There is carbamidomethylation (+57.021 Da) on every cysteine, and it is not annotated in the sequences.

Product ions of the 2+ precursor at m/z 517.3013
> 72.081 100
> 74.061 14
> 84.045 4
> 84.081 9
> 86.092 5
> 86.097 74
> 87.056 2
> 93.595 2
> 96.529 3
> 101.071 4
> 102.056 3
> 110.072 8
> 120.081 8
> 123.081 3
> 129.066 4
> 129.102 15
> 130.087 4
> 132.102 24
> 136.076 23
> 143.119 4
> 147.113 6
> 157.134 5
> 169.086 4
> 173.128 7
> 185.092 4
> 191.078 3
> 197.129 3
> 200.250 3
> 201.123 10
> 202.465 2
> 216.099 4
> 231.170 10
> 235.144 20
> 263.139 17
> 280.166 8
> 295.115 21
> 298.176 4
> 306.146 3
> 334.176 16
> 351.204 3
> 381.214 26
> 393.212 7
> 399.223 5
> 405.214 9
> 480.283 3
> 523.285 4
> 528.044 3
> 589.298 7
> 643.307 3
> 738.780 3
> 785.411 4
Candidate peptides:
  VYAAPSLTVL (confident, 99%)
Formula: C49H80N10O14
Calculated monoisotopic mass: 1032.5855 Da
Mass error: +2.4 ppm
Bonds covered: 6 of 9
Protein match: Ferritin (ANACAC_03530, B0MIS5)
Location: 162-171
Order not shown by the fragments: V1-Y2, P5-S6, L7-T8
Marked peaks: V immonium 72.081; L/I immonium 86.097; y1 132.102; Y immonium 136.076; a2 235.144; b2 263.139; b3 334.176; T immonium 74.061; internal SL 201.123; y2 231.170; b4 405.214; internal PSL-H2O 280.166; internal SL-CO 173.128; b6 589.298; internal PSLT 399.223; internal PSL 298.176; internal PS 185.092; internal YAA 306.146

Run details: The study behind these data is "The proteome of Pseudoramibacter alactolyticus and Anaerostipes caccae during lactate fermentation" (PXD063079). The study's record names Anaerostipes caccae and Pseudoramibacter alactolyticus. Proteomics of the chain-elongating bacteria Pseudoramibacter alactolyticus and Anaerostipes caccae grown on lactate with added acetate. For P. alactolyticus, the effect of leaving out acetate on the soluble proteome was also tested by comparing cultures grown on lactate with and without acetate. Sample details: material: cells; time: mid-exponential phase. Proteins were proteolysed with trypsin. MS2 spectra: HCD, acquired on Q Exactive.